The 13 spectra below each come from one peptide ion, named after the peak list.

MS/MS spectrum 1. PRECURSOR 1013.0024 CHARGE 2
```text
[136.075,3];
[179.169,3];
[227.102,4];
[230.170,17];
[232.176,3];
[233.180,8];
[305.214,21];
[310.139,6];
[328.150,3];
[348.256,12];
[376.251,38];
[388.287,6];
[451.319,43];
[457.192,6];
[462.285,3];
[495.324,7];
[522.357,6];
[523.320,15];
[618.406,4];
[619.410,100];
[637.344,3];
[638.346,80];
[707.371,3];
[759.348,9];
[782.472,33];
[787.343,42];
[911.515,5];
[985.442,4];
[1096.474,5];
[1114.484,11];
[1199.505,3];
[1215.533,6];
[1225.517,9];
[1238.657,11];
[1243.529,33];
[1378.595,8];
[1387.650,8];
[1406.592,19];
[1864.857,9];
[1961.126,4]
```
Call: [+304.2071]-AFDC[+45.9877]PETEYPAK[+304.2071] 0.90
Measured neutral mass: 2023.990 Da
Annotated peaks:
y3	619.410
b3	638.346
y1	451.319
b4	787.343
b1	376.251
b8	1243.529
y4	782.472
intact tag	305.214
b9	1406.592
b2	523.320
a1	348.256
y8	1238.657
b7	1114.484
a4	759.348
b8-H2O	1225.517
a9	1378.595
y9	1387.650
a2	495.324
a8	1215.533
y2	522.357
int(PETE)	457.192
int(PET-H2O)	310.139
y5	911.515
b7-H2O	1096.474
int(PE)	227.102
int(PET)	328.150
imm Y	136.075

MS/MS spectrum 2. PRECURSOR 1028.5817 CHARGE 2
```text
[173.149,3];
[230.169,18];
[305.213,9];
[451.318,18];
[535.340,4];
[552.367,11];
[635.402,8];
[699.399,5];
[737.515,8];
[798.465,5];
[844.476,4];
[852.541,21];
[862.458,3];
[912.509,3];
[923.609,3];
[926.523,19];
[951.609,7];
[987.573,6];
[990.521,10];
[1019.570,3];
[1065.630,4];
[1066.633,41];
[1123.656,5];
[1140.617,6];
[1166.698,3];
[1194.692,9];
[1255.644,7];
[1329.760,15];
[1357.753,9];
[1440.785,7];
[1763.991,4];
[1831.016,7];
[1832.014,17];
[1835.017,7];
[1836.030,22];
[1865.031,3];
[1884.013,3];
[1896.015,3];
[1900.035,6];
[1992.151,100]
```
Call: [TMTpro]-K[TMTpro]DVDGAYM[Oxidation]TK[TMTpro] 0.99
PTMs: a TMTpro tag on the N-terminus, a TMTpro tag on K1, oxidation on M8 and a TMTpro tag on K10
Molecular formula: C72[13C]21H153N15[15N]6O27S
Monoisotopic mass: 2055.1492 Da
Share of listed intensity explained: 53%
Backbone bonds with an ion: 9 of 9
Measured neutral mass: 2055.149 Da
Residues the ladder does not order: none
Annotated peaks:
b4	1066.633
b2	852.541
y6-CH4SO	926.523
y1	451.318
a7	1329.760
y2	552.367
y6	990.521
b7	1357.753
b6	1194.692
intact tag	305.213
y3-CH4SO	635.402
b1	737.515
b8-CH4SO	1440.785
y9-CH4SO	1255.644
b3	951.609
y8-CH4SO	1140.617
y4-CH4SO	798.465
b5	1123.656
y3	699.399
y2-NH3	535.340
a6	1166.698
y4	862.458
a3	923.609
precursor-H2O++	1019.570

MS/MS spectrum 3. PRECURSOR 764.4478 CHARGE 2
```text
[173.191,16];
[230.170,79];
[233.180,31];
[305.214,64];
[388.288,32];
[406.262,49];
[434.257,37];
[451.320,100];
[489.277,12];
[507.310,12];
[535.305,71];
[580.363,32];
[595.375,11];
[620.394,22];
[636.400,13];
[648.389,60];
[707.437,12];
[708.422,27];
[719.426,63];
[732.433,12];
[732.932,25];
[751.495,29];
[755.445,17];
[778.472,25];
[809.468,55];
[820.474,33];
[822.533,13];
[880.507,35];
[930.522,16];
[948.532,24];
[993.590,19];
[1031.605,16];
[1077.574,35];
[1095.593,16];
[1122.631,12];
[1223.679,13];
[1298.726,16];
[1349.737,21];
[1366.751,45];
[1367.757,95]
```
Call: [TMTpro]-TELATQEK[TMTpro] 0.99
PTMs: a TMTpro tag on the N-terminus and a TMTpro tag on K8
Molecular formula: C54[13C]14H116N12[15N]4O22
Monoisotopic mass: 1526.8801 Da
Share of listed intensity explained: 57%
Backbone bonds with an ion: 7 of 7
Measured neutral mass: 1526.881 Da
Residues the ladder does not order: none
Annotated peaks:
y1	451.320
b2	535.305
intact tag	305.214
b4	719.426
b3	648.389
y4	809.468
b1	406.262
b7	1077.574
y5	880.507
b5	820.474
y2	580.363
y3	708.422
b6	948.532
a3	620.394
y6	993.590
precursor-H2O++	755.445
b6-H2O	930.522
a2	507.310
y7	1122.631

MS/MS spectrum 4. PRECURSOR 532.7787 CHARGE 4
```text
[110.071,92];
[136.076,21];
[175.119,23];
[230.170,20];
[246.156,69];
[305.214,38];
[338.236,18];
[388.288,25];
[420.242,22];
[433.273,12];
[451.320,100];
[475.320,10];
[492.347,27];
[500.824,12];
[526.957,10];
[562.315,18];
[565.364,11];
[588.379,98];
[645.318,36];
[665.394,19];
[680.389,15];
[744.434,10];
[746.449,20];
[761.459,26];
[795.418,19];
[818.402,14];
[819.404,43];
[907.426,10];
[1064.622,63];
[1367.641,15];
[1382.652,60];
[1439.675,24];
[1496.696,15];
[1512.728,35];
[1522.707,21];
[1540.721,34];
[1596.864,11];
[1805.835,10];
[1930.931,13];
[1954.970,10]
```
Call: [+304.2071]-ATQRPPYC[+45.9877]DGTHK[+304.2071] 0.90
Measured neutral mass: 2127.086 Da
Annotated peaks:
y1	451.320
y2	588.379
imm H	110.071
b9	1382.652
intact tag	305.214
a11	1512.728
b11	1540.721
b4	761.459
b10	1439.675
b11-H2O	1522.707
imm Y	136.076
y4	746.449
y9	1367.641
b4-NH3	744.434

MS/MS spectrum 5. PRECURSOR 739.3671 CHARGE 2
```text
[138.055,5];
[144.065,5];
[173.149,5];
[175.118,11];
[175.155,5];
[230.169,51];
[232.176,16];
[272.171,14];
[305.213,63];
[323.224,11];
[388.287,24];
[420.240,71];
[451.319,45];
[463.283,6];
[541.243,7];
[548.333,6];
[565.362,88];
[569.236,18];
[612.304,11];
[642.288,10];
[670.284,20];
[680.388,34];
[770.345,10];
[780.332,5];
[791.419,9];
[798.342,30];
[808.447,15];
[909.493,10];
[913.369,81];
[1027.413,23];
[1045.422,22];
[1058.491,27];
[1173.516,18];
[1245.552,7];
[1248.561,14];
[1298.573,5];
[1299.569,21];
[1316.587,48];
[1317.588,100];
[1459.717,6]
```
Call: [+304.2071]-DC[+45.9877]TQDNK[+304.2071] 0.90
Measured neutral mass: 1476.720 Da
Annotated peaks:
y2	565.362
b5	913.369
b1	420.240
intact tag	305.213
y1	451.319
y3	680.388
b4	798.342
y6	1058.491
b6	1027.413
b3	670.284
b2	569.236
y4	808.447
a3	642.288
y5	909.493
a4	770.345
y4-NH3	791.419
a2	541.243
y2-NH3	548.333
b4-H2O	780.332

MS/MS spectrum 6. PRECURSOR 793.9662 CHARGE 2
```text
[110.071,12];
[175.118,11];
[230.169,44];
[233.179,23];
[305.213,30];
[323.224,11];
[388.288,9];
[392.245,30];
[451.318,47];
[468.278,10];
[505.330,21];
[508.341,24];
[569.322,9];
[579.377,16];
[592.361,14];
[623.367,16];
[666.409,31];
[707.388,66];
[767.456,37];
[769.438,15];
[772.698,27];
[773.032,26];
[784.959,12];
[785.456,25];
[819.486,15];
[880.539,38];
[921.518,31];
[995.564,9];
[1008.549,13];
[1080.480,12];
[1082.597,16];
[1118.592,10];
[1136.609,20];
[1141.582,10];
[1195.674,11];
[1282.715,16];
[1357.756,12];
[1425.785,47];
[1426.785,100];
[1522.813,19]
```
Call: [TMTpro]-SLSDLTSQK[TMTpro] 0.99
PTMs: a TMTpro tag on the N-terminus and a TMTpro tag on K9
Molecular formula: C56[13C]14H121N13[15N]4O23
Monoisotopic mass: 1585.9172 Da
Share of listed intensity explained: 51%
Backbone bonds with an ion: 8 of 8
Measured neutral mass: 1585.918 Da
Residues the ladder does not order: none
Annotated peaks:
b4	707.388
y1	451.318
y5	880.539
y4	767.456
b6	921.518
y3	666.409
intact tag	305.213
b1	392.245
precursor-NH3++	785.456
b2	505.330
b8	1136.609
y2	579.377
y7	1082.597
b3	592.361
b7	1008.549
precursor-H2O++	784.959
y8	1195.674
b8-H2O	1118.592
y6	995.564

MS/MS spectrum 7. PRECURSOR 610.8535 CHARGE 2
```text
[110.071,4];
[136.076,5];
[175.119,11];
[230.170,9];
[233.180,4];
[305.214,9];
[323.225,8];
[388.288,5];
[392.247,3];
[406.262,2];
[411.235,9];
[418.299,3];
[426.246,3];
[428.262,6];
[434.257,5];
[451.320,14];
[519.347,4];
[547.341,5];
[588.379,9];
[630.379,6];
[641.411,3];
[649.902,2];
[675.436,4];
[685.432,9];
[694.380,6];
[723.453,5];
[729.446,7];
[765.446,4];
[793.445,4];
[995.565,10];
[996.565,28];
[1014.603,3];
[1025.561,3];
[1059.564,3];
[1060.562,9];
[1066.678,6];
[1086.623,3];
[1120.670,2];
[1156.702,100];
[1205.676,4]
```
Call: [TMTpro]-ELM[Oxidation]VPGVR 0.99
PTMs: a TMTpro tag on the N-terminus and oxidation on M3
Molecular formula: C47[13C]7H94N12[15N]2O15S
Monoisotopic mass: 1219.6919 Da
Share of listed intensity explained: 24%
Backbone bonds with an ion: 5 of 7
Measured neutral mass: 1219.692 Da
Residues the ladder does not order: P5-V7
Annotated peaks:
y1	175.119
intact tag	305.214
y4-NH3	411.235
b4-CH4SO	729.446
b3	694.380
y4	428.262
b3-CH4SO	630.379
b1	434.257
b2	547.341
y7-CH4SO	723.453
b4	793.445
a4	765.446
a2	519.347
a1	406.262

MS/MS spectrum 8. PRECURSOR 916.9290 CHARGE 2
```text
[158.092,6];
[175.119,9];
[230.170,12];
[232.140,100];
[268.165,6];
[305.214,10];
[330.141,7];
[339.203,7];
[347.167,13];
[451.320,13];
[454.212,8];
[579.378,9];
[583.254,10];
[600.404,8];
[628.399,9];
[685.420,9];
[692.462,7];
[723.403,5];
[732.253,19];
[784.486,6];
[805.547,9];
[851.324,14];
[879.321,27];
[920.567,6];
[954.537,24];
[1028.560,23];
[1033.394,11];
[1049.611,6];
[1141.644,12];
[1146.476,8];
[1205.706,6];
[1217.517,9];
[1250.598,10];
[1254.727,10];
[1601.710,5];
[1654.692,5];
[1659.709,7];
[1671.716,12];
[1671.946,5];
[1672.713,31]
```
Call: [+304.2071]-C[+45.9877]EC[+45.9877]FPGLAVGLDGR 0.90
Measured neutral mass: 1831.843 Da
Annotated peaks:
y2	232.140
b4	879.321
y10	954.537
b3	732.253
a4	851.324
y3	347.167
b6	1033.394
b2	583.254
intact tag	305.214
y12	1250.598
y1	175.119
b8	1217.517
b1	454.212
b7	1146.476
int(PGLA)	339.203
y3-NH3	330.141
y1-NH3	158.092
int(PGL)	268.165
b12	1601.710

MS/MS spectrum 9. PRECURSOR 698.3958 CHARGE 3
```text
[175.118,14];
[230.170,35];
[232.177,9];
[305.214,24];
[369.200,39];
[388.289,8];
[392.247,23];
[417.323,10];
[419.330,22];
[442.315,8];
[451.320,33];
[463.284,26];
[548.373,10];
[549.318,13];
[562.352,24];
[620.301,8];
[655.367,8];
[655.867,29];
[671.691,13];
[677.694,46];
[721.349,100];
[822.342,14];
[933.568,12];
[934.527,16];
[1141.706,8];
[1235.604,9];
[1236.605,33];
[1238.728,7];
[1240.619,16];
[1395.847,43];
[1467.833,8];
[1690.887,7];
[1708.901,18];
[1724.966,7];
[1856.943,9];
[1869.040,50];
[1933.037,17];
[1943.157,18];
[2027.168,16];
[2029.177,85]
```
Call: [TMTpro]-SAVNM[Oxidation]EEEK[TMTpro]K[TMTpro] 0.90
PTMs: a TMTpro tag on the N-terminus, oxidation on M5, a TMTpro tag on K9 and a TMTpro tag on K10
Molecular formula: C71[13C]21H156N16[15N]6O29S
Monoisotopic mass: 2092.1656 Da
Share of listed intensity explained: 17%
Backbone bonds with an ion: 6 of 9
Measured neutral mass: 2092.166 Da
Residues the ladder does not order: N4-E6
Annotated peaks:
y1	451.320
b2	463.284
intact tag	305.214
b3	562.352
b1	392.247
y7-CH4SO	1467.833
y4	1141.706
y2++	442.315

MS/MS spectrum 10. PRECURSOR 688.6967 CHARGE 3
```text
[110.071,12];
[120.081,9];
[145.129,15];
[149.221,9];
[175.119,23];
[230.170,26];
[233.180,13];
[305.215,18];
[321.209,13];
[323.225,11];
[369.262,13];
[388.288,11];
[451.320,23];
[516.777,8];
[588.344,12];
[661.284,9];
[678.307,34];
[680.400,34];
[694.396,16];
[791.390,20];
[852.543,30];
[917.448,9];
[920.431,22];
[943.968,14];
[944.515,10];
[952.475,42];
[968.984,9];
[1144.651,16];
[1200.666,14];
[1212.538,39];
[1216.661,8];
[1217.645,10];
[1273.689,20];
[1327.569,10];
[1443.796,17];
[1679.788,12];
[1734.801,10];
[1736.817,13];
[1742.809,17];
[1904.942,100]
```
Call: [+304.2071]-K[+304.2071]DYEEIGPSIC[+45.9877]R 0.90
Measured neutral mass: 2063.068 Da
Annotated peaks:
y10	1212.538
y6	678.307
b2	852.543
y1	175.119
y8	920.431
b5	1273.689
y7	791.390
intact tag	305.215
b7	1443.796
b4	1144.651
b1++	369.262
y11	1327.569
y6-NH3	661.284

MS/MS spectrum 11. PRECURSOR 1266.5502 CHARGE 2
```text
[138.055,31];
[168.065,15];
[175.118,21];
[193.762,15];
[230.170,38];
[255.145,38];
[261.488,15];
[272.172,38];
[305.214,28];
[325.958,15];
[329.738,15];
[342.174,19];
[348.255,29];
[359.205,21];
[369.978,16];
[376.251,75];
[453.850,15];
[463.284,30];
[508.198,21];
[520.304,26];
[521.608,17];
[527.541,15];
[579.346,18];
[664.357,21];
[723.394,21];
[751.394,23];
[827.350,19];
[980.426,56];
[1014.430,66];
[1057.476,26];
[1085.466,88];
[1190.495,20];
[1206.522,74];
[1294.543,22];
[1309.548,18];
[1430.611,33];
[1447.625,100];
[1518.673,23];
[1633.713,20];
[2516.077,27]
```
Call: [+304.2071]-ASGSGSC[+45.9877]NAPGSPEGSSQLC[+45.9877]SPR 0.90
Measured neutral mass: 2531.086 Da
Annotated peaks:
y14	1447.625
b9	1085.466
b1	376.251
y11	1206.522
b8	1014.430
y9	980.426
y2	272.172
y2-NH3	255.145
y14-NH3	1430.611
b2	463.284
a1	348.255
intact tag	305.214
b3	520.304
a9	1057.476
b6	751.394
y15	1518.673
y1	175.118
y3	359.205
b5	664.357
a6	723.394
y4	508.198
y3-NH3	342.174
b12-NH3	1309.548

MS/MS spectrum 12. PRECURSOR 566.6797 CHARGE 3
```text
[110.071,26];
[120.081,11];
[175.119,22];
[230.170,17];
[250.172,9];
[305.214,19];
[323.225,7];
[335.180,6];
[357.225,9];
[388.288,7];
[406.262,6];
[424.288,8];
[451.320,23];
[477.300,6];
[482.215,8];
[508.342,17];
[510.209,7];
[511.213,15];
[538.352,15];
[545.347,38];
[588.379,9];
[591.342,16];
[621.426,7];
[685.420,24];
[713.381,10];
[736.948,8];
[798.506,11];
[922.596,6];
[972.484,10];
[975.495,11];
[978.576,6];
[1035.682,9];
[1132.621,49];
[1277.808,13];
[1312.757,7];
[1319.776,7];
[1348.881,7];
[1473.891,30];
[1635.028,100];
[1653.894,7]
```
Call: [TMTpro]-AK[TMTpro]NLIEVM[Oxidation]R 0.90
PTMs: a TMTpro tag on the N-terminus, a TMTpro tag on K2 and oxidation on M8
Molecular formula: C62[13C]14H134N16[15N]4O20S
Monoisotopic mass: 1697.0155 Da
Share of listed intensity explained: 19%
Backbone bonds with an ion: 4 of 8
Measured neutral mass: 1697.017 Da
Residues the ladder does not order: A1-N3, I5-E6, V7-M8
Annotated peaks:
precursor-CH4SO+++	545.347
y1	175.119
intact tag	305.214
b6	1277.808
y3-CH4SO	357.225
b4	1035.682
b3	922.596

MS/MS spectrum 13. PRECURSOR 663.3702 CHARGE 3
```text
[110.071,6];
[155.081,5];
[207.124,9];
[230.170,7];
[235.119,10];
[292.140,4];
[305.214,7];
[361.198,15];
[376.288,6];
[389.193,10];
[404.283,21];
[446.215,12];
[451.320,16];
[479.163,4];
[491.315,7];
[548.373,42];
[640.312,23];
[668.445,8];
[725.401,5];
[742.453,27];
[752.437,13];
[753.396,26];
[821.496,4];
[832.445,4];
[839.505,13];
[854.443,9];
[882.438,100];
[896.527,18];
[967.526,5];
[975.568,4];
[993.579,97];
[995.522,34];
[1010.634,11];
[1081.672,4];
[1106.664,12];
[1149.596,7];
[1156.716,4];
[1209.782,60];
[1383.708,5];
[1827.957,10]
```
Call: [+304.2071]-VSC[+45.9877]LEIPGPHGPK[+304.2071] 0.90
Measured neutral mass: 1987.089 Da
Annotated peaks:
b5	882.438
y7	993.579
y2	548.373
b6	995.522
y4	742.453
b4	753.396
b3	640.312
b1	404.283
y6	896.527
y1	451.320
y5	839.505
int(PGPHG)	446.215
y8	1106.664
int(PGPH)	389.193
int(PH)	235.119
a5	854.443
int(PH-CO)	207.124
intact tag	305.214
b2	491.315
b8	1149.596
a1	376.288
imm H	110.071
a6	967.526
int(PG)	155.081
a4	725.401
b10	1383.708
int(GPH)	292.140
int(SC[+45.9877]LE)	479.163

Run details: Sampled organism(s): Mus musculus. Peptides were generated by digestion with trypsin. Tandem mass spectra were obtained on Orbitrap Fusion Lumos.